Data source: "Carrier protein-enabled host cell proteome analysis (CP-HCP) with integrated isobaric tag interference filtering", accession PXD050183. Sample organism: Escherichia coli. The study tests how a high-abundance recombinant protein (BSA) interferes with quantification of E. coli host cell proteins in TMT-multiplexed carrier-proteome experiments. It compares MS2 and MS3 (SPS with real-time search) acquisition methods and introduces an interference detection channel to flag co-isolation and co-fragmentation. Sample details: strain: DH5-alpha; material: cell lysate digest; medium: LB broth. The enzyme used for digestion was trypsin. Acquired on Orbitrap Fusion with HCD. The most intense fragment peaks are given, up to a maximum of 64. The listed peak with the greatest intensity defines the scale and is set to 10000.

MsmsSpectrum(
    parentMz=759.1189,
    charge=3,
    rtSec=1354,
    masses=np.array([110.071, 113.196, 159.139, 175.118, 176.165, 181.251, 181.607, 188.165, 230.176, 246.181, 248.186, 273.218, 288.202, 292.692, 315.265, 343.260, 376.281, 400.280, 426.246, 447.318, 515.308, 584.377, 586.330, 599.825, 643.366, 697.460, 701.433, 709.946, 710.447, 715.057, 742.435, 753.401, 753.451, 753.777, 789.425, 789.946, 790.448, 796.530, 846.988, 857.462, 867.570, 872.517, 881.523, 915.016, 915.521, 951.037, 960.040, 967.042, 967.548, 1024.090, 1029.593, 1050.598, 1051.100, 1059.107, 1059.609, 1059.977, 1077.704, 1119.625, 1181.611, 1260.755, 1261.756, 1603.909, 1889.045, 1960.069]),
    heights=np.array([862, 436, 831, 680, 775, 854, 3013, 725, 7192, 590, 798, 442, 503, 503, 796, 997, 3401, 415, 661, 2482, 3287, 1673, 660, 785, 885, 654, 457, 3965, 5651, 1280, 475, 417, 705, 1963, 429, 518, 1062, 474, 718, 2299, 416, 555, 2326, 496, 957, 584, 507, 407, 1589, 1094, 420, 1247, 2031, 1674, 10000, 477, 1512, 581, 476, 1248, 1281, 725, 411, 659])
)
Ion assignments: 376.281 [y1 +K(+229.16)], 447.318 [y2 +A], 584.377 [y3 +H], 292.692 [y3(2+)], 697.460 [y4 +I], 796.530 [y5 +V], 867.570 [y6 +A], 1077.704 [y8 +PL], 709.946 [y11(2+) +GQR], 967.042 [y16(2+)], 343.260 [b1 +(+229.16)-L], 400.280 [b2 +G], 515.308 [b3 +D], 643.366 [b4 +Q], 742.435 [b5 +V], 857.462 [b6 +D], 599.825 [b9(2+) +GQR], 789.946 [b13(2+)], 915.016 [b15(2+) +IH], 701.433 [y11-NH3(2+)], 872.517 [y14-NH3(2+)], 1181.611 [b9-NH3], 315.265 [a1], 753.451 [p-NH3(3+)], 110.071 [imm. H], 710.447 [y11(2+) 13C], 915.521 [b15(2+) 13C]
Top hit: (+229.16)-LGDQVDGQRPLAVIHAK(+229.16) - confident
Modified residues: a TMT 6/10/11-plex tag on the N-terminus and a TMT 6/10/11-plex tag on K17
Calculated mass: 2274.3214 Da
Error: +5.9 ppm
Matched intensity: 42%
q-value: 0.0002
Protein's organism: Escherichia coli
Measured neutral mass: 2274.335 Da